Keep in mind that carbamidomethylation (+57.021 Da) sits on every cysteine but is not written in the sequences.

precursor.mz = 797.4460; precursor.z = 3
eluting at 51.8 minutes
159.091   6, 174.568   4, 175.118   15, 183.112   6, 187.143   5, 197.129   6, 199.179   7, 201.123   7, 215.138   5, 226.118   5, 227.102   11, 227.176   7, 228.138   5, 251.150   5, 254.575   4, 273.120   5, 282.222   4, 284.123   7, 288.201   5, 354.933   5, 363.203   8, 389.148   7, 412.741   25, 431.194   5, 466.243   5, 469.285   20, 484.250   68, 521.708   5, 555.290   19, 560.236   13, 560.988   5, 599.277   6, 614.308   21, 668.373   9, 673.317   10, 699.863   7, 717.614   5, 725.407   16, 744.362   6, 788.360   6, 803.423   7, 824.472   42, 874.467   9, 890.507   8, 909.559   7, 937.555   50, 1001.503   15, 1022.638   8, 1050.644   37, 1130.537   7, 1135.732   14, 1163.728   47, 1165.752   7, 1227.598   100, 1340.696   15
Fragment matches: 175.118 (y1); 484.250 (y4); 555.290 (y5); 668.373 (y6); 1001.503 (y9); 1130.537 (y10); 1227.598 (y11); 614.308 (y11 2+); 1340.696 (y12); 725.407 (b8); 363.203 (b8 2+); 824.472 (b9); 412.741 (b9 2+); 937.555 (b10); 469.285 (b10 2+); 1050.644 (b11); 1163.728 (b12); 273.120 (y2-NH3); 466.243 (y4-H2O); 909.559 (a10); 1135.732 (a12); 199.179 (int. LI-CO); 227.102 (int. PE); 227.176 (int. LI); 284.123 (int. PEG); 431.194 (int. PEGF); 560.236 (int. PEGFE); 673.317 (int. PEGFEL)
Leading candidate: RGGLNVGAVLILPEGFELAPPDR
Match confidence: 0.99
Formula: C108H176N30O31; Mass error: +1.8 ppm; Explained intensity: 79%; Cleavages seen: 11 of 22

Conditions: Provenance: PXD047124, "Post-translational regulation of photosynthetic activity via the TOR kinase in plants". Material from Nicotiana benthamiana was analysed. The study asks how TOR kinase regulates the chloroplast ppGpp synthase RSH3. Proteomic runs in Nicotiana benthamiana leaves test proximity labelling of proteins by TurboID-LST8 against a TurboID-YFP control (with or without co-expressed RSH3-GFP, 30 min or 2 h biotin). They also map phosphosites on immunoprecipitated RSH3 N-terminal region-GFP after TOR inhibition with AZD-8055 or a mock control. Conditions of this sample: material: leaf; treatment: biotin labelling; time: 30 min; extract: streptavidin enrichment of biotinylated proteins. Digestion enzyme: trypsin. Instrument and fragmentation method: Q Exactive, HCD.